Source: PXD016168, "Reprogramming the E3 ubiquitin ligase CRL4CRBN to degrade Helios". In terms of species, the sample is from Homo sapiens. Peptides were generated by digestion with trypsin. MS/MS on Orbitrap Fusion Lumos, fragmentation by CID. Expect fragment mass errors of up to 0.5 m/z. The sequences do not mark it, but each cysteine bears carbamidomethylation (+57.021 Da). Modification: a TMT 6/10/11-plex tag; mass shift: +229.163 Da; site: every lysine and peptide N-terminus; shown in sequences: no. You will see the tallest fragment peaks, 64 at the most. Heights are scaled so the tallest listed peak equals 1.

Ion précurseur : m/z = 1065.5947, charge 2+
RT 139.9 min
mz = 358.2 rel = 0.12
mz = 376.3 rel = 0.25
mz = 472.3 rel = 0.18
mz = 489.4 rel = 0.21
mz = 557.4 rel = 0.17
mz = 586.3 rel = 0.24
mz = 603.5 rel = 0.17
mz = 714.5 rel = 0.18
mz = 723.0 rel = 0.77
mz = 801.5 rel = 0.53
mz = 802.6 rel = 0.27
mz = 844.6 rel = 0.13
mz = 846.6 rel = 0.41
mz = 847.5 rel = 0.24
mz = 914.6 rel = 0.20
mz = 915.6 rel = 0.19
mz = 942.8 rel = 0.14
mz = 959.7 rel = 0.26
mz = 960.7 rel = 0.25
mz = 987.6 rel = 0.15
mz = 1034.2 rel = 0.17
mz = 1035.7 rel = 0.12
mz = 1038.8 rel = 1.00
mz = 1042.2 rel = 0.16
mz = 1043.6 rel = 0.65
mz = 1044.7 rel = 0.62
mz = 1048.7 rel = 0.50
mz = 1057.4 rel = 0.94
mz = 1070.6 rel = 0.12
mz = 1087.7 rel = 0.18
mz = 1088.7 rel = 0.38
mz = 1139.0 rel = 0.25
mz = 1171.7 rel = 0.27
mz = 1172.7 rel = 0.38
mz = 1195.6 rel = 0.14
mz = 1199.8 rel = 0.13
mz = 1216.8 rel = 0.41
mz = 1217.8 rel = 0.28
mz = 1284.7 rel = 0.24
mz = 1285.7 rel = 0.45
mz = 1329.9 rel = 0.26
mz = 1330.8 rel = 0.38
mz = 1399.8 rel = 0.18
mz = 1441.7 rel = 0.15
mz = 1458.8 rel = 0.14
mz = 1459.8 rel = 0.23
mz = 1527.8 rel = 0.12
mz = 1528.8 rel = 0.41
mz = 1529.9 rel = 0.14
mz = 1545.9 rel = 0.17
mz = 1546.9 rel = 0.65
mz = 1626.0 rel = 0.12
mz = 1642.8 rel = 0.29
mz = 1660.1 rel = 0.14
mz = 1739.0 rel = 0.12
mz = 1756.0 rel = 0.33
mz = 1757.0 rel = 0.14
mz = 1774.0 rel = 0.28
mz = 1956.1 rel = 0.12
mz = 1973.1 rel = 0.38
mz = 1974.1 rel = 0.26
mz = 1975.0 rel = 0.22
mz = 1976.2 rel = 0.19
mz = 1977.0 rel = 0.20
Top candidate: QNLSELEQLNENLK
Probability correct: 0.99
Other possibilities: none found
Molecular formula: C86[13C]8H158N22[15N]2O31
Mass error: +0.7 ppm
Explained intensity: 40%
Bonds covered: 12 of 13
Protein: Thyroid receptor-interacting protein 11 (TRIP11, Q15643)
Order not shown by the fragments: N10-E11
Identified fragments: 358.2 b1, 376.3 y1, 472.3 b2, 489.4 y2, 557.4 a3, 603.5 y3, 714.5 y4-H2O, 801.5 b5, 802.6 b5 isotope, 846.6 y5, 847.5 y5 isotope, 914.6 b6, 959.7 y6, 1043.6 b7, 1070.6 y7-NH3, 1087.7 y7, 1171.7 b8, 1199.8 y8-NH3, 1216.8 y8, 1217.8 y8 isotope, 1284.7 b9, 1329.9 y9, 1458.8 y10, 1527.8 b11, 1528.8 y11-NH3, 1529.9 y11-NH3 isotope, 1545.9 y11, 1756.0 y13-NH3, 1757.0 y13-NH3 isotope